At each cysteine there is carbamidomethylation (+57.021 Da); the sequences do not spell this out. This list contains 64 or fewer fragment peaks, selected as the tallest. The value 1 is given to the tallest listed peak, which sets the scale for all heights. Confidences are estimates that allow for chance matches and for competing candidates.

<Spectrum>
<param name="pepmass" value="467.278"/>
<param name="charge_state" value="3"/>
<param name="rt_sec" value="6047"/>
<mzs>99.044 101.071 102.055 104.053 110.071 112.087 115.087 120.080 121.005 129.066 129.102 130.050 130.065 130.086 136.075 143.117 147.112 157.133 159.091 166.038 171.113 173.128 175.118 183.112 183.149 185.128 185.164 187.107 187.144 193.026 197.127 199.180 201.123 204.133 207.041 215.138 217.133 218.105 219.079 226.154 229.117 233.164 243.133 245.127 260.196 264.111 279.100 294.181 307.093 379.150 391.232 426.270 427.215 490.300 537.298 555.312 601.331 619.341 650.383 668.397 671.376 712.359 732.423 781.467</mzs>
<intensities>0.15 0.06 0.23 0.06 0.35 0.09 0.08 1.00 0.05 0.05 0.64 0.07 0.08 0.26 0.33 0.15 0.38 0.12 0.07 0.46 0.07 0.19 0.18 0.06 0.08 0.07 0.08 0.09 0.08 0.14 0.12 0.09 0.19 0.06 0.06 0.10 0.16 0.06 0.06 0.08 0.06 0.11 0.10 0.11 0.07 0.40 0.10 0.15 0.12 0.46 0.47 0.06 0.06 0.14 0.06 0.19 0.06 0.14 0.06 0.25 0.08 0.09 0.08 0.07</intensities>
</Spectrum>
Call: KPSIELLEVPFK
Posterior probability: 0.99
PTMs: none
Share of listed intensity explained: 42%
Bonds covered: 9 of 11
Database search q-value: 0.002
Order taken from the database: K1-P2, S3-I4
Assigned peaks: immonium E = 102.055, immonium F = 120.080, y(1)-H2O = 129.102, y(1)-NH3 = 130.086, y(1) = 147.112, b(2) = 226.154, y(2) = 294.181, y(3) = 391.232, b(4) = 426.270, int PSIE = 427.215, y(4) = 490.300, b(5)-H2O = 537.298, b(5) = 555.312, y(5)-H2O = 601.331, y(5) = 619.341, b(6)-H2O = 650.383, b(6) = 668.397, y(6) = 732.423

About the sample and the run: Experimental condition: organism: Homo sapiens; material: dental calculus (archaeological). Peptides were generated by digestion with trypsin. Data were collected with HCD fragmentation on Q Exactive Plus.